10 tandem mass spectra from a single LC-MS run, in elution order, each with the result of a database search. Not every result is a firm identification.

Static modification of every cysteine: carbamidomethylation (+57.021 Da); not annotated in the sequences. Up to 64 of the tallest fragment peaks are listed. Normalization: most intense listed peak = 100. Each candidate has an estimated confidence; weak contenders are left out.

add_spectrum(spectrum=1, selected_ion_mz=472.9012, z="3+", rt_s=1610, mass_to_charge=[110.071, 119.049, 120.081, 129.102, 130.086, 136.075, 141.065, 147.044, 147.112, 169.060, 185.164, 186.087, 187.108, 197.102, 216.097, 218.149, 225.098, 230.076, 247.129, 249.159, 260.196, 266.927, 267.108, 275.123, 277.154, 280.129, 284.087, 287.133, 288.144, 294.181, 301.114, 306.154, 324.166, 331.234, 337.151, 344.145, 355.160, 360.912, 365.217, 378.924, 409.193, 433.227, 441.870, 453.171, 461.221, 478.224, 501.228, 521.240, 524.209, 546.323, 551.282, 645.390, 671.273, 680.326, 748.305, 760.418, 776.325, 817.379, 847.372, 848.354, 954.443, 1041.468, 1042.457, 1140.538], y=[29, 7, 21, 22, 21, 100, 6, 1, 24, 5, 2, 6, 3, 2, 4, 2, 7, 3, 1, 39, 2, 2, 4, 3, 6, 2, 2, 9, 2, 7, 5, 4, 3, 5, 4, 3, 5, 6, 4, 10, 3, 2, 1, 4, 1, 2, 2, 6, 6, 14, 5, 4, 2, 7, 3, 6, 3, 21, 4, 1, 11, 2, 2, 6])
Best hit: YIVSHHEGEAFK
Probability: 99%
Mods: none | Molecular formula: C65H93N17O19 | Bonds covered: 9 of 11
Assignments: 110.071 (immonium H); 120.081 (immonium F); 129.102 (y1-H2O); 130.086 (y1-NH3); 136.075 (immonium Y); 147.112 (y1); 187.108 (internal VS); 197.102 (internal SH-CO); 225.098 (internal SH); 247.129 (internal HH-CO); 249.159 (a2); 267.108 (internal HE); 275.123 (internal HH); 277.154 (b2); 294.181 (y2); 306.154 (internal VSH-H2O); 324.166 (internal VSH); 365.217 (y3); 409.193 (y7^2+); 453.171 (internal HEGE); 461.221 (internal VSHH); 521.240 (y9^2+); 551.282 (y5); 680.326 (y6); 817.379 (y7); 954.443 (y8); 1041.468 (y9); 1140.538 (y10)
Looks chimeric with: ANDVSQAIK (2+), giving 186.087 (b2); 260.196 (y2); 301.114 (b3); 331.234 (y3); 546.323 (y5); 645.390 (y6); 760.418 (y7)

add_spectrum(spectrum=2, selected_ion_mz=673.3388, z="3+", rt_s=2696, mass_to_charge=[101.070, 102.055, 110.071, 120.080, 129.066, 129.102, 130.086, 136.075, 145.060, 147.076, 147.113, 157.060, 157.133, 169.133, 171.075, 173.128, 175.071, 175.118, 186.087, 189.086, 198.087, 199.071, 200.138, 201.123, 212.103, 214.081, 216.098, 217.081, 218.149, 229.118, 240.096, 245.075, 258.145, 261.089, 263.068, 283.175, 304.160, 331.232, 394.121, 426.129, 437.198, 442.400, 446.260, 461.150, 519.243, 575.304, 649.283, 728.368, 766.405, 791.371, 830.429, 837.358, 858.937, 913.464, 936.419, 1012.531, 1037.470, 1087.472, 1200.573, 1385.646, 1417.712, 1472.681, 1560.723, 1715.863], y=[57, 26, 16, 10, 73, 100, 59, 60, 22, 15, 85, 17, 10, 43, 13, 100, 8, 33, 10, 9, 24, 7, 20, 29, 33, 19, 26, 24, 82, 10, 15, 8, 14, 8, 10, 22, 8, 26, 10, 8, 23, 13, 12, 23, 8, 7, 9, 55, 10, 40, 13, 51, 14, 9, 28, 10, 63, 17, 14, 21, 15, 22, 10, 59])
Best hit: AGSSGQLLREEVSEEDIAK
Probability: 99%
Mods: none | Molecular formula: C83H140N24O34 | Bonds covered: 10 of 18
Assignments: 101.070 (a2); 102.055 (immonium E); 129.066 (b2); 129.102 (y1-H2O); 130.086 (y1-NH3); 147.113 (y1); 198.087 (b3-H2O); 200.138 (y2-H2O); 201.123 (y2-NH3); 216.098 (b3); 218.149 (y2); 331.232 (y3); 446.260 (y4); 461.150 (internal SEED); 575.304 (y5); 791.371 (y7); 1417.712 (y12); 1715.863 (y15)

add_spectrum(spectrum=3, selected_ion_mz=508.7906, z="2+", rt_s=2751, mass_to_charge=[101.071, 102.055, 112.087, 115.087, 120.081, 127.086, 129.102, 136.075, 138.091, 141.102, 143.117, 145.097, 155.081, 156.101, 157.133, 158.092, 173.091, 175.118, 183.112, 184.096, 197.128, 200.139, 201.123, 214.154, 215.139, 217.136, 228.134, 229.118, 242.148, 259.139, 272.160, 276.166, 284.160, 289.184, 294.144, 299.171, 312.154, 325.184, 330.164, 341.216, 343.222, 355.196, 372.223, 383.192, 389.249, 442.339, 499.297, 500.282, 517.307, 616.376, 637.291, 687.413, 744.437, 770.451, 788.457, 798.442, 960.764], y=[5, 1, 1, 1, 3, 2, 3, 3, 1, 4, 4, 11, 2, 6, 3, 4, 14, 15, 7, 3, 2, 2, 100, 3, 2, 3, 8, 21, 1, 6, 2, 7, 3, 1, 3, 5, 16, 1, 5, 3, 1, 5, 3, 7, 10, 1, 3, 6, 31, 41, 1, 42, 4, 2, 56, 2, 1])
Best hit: DLTAVQITR
Probability: 99%
Mods: none | Molecular formula: C43H77N13O15 | Bonds covered: 7 of 8
Assignments: 101.071 (immonium Q); 112.087 (immonium R-NH3); 145.097 (internal TA-CO); 155.081 (internal TA-H2O); 158.092 (y1-NH3); 173.091 (internal TA); 175.118 (y1); 197.128 (internal LT-H2O); 200.139 (internal VQ-CO); 201.123 (a2); 214.154 (internal QI-CO); 215.139 (internal LT); 228.134 (internal VQ); 229.118 (b2); 242.148 (internal QI); 259.139 (y2-NH3); 272.160 (internal TAV); 276.166 (y2); 299.171 (internal AVQ); 312.154 (b3-H2O); 330.164 (b3); 341.216 (internal VQI); 372.223 (y3-NH3); 383.192 (b4-H2O); 389.249 (y3); 499.297 (y4-H2O); 517.307 (y4); 616.376 (y5); 687.413 (y6); 770.451 (y7-H2O); 788.457 (y7)

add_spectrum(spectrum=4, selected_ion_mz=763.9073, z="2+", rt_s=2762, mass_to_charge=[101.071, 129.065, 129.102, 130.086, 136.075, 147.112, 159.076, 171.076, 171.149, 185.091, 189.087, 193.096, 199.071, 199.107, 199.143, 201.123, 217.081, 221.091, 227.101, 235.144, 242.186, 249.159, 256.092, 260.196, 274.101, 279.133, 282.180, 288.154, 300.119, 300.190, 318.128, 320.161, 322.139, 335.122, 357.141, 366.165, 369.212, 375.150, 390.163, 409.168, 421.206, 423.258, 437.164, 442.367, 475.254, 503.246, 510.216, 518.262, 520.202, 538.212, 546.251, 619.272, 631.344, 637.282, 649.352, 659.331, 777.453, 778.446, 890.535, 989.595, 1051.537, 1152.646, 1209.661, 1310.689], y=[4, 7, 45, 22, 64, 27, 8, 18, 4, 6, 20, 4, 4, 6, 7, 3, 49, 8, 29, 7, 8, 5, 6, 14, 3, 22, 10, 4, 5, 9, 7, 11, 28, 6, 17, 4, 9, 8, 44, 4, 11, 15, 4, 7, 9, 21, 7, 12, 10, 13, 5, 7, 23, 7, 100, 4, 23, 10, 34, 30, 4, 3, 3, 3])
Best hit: TDTGYVIKPEYLK
Probability: 99%
Mods: none | Molecular formula: C71H111N15O22 | Bonds covered: 10 of 12
Assignments: 129.102 (y1-H2O); 130.086 (y1-NH3); 136.075 (immonium Y); 147.112 (y1); 159.076 (internal TG); 189.087 (a2); 193.096 (internal GY-CO); 199.071 (b2-H2O); 199.107 (internal PE-CO); 217.081 (b2); 221.091 (internal GY); 227.101 (internal PE); 242.186 (y2-H2O); 256.092 (internal DTG-H2O); 260.196 (y2); 274.101 (internal DTG); 300.119 (b3-H2O); 318.128 (b3); 320.161 (internal GYV); 322.139 (internal TGY); 357.141 (b4-H2O); 375.150 (b4); 390.163 (internal PEY); 421.206 (internal TGYV); 423.258 (y3); 437.164 (internal DTGY); 503.246 (internal PEYL); 510.216 (a5); 518.262 (internal KPEY); 520.202 (b5-H2O); 538.212 (b5); 619.272 (b6-H2O); 631.344 (y5-H2O); 637.282 (b6); 649.352 (y5); 777.453 (y6); 890.535 (y7); 989.595 (y8)

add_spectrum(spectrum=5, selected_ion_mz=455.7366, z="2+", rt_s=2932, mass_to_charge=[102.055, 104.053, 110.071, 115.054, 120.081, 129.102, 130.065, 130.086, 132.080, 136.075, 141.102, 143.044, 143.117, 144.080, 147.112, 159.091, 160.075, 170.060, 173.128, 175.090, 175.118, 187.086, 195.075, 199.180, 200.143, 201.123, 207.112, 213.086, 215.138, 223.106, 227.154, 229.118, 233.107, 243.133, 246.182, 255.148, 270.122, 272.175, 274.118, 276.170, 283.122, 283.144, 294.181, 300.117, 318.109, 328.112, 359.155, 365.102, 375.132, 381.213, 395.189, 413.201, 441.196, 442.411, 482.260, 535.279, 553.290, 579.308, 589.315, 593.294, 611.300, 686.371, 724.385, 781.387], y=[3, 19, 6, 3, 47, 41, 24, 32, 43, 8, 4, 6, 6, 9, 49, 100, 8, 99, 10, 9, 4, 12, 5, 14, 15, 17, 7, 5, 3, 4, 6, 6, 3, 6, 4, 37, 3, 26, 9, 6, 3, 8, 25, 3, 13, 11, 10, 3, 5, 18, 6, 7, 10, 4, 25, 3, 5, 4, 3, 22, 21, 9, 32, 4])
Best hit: WLETSFK
Probability: 99%
Mods: none | Molecular formula: C44H63N9O12 | Bonds covered: 6 of 6
Assignments: 102.055 (immonium E); 120.081 (immonium F); 129.102 (y1-H2O); 130.086 (y1-NH3); 147.112 (y1); 159.091 (immonium W); 215.138 (internal LE-CO); 243.133 (internal LE); 272.175 (a2); 276.170 (y2-H2O); 294.181 (y2); 381.213 (y3); 482.260 (y4); 593.294 (y5-H2O); 611.300 (y5); 724.385 (y6)

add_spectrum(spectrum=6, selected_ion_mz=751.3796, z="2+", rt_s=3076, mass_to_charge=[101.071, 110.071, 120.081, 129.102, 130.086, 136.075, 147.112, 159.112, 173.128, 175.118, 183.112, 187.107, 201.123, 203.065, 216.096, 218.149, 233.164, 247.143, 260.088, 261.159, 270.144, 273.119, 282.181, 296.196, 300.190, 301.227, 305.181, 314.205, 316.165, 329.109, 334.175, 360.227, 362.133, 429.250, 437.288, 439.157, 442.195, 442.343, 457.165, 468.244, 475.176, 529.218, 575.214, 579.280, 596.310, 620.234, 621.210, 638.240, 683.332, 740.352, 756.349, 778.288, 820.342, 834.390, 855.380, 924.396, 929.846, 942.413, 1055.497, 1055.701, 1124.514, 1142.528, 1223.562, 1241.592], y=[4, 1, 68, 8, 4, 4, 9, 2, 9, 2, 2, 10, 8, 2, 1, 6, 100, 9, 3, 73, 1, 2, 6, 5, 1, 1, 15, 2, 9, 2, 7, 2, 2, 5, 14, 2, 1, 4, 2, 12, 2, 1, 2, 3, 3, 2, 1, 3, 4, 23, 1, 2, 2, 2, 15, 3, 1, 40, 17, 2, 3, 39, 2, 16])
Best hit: IFVSLSDGSQYSAK
Probability: 99%
Mods: none | Molecular formula: C67H104N16O23 | Bonds covered: 11 of 13
Assignments: 101.071 (immonium Q); 120.081 (immonium F); 129.102 (y1-H2O); 130.086 (y1-NH3); 136.075 (immonium Y); 147.112 (y1); 159.112 (internal VS-CO); 187.107 (internal VS); 201.123 (y2-NH3); 203.065 (internal SD); 216.096 (internal SQ); 218.149 (y2); 233.164 (a2); 247.143 (internal FV); 260.088 (internal SDG); 261.159 (b2); 273.119 (internal GSQ); 282.181 (internal VSL-H2O); 300.190 (internal VSL); 305.181 (y3); 316.165 (internal FVS-H2O); 334.175 (internal FVS); 360.227 (b3); 429.250 (b4-H2O); 468.244 (y4); 579.280 (y5-NH3); 683.332 (y6); 740.352 (y7); 855.380 (y8); 924.396 (y9-H2O); 942.413 (y9); 1055.497 (y10); 1124.514 (y11-H2O); 1142.528 (y11); 1241.592 (y12)

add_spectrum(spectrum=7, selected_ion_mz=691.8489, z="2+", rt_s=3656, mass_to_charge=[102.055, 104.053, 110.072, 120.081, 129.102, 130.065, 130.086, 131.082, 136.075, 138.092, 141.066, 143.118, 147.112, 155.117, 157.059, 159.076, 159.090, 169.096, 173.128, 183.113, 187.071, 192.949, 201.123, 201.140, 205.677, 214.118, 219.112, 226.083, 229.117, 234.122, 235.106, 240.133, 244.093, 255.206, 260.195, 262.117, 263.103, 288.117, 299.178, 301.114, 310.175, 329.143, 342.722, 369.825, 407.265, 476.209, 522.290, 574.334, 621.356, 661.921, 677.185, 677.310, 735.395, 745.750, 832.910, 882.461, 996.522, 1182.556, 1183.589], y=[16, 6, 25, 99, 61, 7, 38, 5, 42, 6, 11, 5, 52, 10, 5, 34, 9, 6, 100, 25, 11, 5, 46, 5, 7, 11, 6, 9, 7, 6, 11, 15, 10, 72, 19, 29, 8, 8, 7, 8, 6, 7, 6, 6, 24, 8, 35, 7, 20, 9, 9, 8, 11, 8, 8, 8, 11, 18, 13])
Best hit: VTGENFNVDFLK
Probability: 99%
Mods: none | Molecular formula: C63H95N15O20 | Bonds covered: 9 of 11
Assignments: 102.055 (immonium E); 120.081 (immonium F); 129.102 (y1-H2O); 130.086 (y1-NH3); 131.082 (internal TG-CO); 141.066 (internal TG-H2O); 147.112 (y1); 159.076 (internal TG); 173.128 (a2); 183.113 (b2-H2O); 187.071 (internal GE); 201.123 (b2); 214.118 (internal NV); 226.083 (internal EN-H2O); 234.122 (internal NF-CO); 235.106 (internal DF-CO); 240.133 (b3-H2O); 244.093 (internal EN); 260.195 (y2); 262.117 (internal NF); 263.103 (internal DF); 288.117 (internal TGE); 301.114 (internal GEN); 329.143 (internal NVD); 407.265 (y3); 476.209 (internal FNVD); 522.290 (y4); 621.356 (y5); 735.395 (y6); 882.461 (y7); 996.522 (y8); 1182.556 (y10)

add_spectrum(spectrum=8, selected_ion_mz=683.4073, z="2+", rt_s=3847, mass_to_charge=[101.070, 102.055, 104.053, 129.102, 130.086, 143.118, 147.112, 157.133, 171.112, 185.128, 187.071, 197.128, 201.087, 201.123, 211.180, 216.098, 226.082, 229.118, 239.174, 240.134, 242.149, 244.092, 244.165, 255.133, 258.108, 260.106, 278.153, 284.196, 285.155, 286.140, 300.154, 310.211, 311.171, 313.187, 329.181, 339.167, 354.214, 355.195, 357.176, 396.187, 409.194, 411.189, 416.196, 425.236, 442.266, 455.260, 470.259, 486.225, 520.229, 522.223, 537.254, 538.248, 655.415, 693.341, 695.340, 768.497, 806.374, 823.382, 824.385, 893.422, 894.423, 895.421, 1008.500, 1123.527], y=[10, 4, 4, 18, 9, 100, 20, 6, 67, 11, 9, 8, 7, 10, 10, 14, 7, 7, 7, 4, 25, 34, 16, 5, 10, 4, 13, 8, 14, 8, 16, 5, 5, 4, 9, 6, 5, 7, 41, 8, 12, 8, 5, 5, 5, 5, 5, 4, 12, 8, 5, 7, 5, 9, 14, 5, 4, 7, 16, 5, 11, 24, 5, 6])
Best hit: NEILQLAVLQPK
Probability: 90%
Also possible: NEILQLAILNPK, 5%
More than one sequence is compatible with the scan.
Mods: none | Molecular formula: C62H108N16O18 | Bonds covered: 7 of 11
Assignments for the leading candidate: 101.070 (immonium Q); 102.055 (immonium E); 129.102 (y1-H2O); 130.086 (y1-NH3); 147.112 (y1); 216.098 (a2); 226.082 (b2-H2O); 244.092 (b2); 244.165 (y2); 284.196 (internal LAV); 313.187 (internal QLA); 329.181 (a3); 339.167 (b3-H2O); 354.214 (y3-H2O); 355.195 (y3-NH3); 357.176 (b3); 442.266 (a4); 470.259 (b4); 655.415 (y6); 768.497 (y7)

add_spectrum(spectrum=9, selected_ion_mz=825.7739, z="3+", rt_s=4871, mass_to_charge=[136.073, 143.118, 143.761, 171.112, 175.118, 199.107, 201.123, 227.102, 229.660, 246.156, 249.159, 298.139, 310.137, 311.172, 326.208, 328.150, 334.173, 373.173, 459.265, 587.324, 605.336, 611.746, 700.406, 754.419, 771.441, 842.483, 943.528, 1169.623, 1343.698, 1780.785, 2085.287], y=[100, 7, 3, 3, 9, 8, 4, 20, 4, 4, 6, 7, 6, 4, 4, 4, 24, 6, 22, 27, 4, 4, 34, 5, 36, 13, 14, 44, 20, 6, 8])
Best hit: GLYLSAVDSLLSSPETAALQGNLR
Probability: 99%
Mods: none | Molecular formula: C108H179N29O37 | Bonds covered: 11 of 23
Assignments: 136.073 (immonium Y); 143.118 (a2); 171.112 (b2); 175.118 (y1); 199.107 (internal PE-CO); 201.123 (internal LS); 227.102 (internal PE); 310.137 (internal PET-H2O); 328.150 (internal PET); 334.173 (b3); 459.265 (y4); 587.324 (y5); 700.406 (y6); 754.419 (y7-NH3); 771.441 (y7); 842.483 (y8); 943.528 (y9); 1169.623 (y11); 1343.698 (y13)

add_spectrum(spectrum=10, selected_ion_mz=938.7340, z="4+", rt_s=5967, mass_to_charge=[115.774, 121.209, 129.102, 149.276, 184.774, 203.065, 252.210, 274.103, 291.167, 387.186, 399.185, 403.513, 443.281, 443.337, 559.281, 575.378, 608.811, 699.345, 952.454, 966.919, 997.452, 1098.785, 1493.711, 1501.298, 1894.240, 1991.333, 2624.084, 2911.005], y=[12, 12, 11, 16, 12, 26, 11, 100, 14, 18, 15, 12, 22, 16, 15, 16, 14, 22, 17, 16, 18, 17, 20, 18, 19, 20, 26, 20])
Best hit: SDALLEASVIIQNIASQTNLLAM[Oxidation]NAAIEAAHAGETGK
Probability: 60%
Also possible: something unlisted, 40%
Assignments: 129.102 (y1-H2O); 203.065 (b2); 274.103 (b3); 387.186 (b4); 699.345 (y7); 952.454 (y10-H2O)

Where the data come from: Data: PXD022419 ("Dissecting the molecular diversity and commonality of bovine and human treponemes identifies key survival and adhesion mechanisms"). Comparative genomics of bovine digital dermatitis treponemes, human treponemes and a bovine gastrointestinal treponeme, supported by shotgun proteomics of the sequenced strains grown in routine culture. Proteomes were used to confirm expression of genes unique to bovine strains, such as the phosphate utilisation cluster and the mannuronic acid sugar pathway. Conditions of this sample: material: cell pellet. Proteolytic enzyme: trypsin. Recorded on Q Exactive.